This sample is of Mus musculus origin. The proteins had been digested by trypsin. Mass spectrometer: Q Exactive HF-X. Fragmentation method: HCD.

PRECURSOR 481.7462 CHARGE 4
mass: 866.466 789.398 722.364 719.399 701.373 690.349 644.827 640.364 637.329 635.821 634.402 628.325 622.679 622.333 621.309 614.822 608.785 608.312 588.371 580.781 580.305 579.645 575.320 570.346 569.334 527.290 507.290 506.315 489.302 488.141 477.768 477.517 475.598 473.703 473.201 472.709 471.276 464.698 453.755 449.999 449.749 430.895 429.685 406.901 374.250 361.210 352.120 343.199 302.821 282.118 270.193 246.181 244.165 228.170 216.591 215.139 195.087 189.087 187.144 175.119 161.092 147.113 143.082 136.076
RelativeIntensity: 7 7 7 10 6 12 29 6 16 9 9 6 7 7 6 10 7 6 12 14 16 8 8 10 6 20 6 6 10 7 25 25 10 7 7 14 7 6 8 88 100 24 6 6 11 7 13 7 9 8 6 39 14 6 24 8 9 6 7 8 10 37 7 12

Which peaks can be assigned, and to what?
147.11 y1 +K
246.18 y2 +V
361.21 y3 +D
489.30 y4 +K
588.37 y5 +V
719.40 y6 +M
866.47 y7 +F
608.31 y16^3
189.09 b2 +TS
228.17 y2-H2O
343.20 y3-H2O
161.09 a2

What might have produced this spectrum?
TSGHVDKFADFMVKDVK (confidence 0.99)

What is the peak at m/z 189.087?
The ion b2 gives the peak at m/z 189.087; it corresponds to the first 2 residues (TS), charge 1+.

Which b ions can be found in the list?
b2.

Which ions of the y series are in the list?
y1, y2, y3, y4, y5, y6, y7 and y16.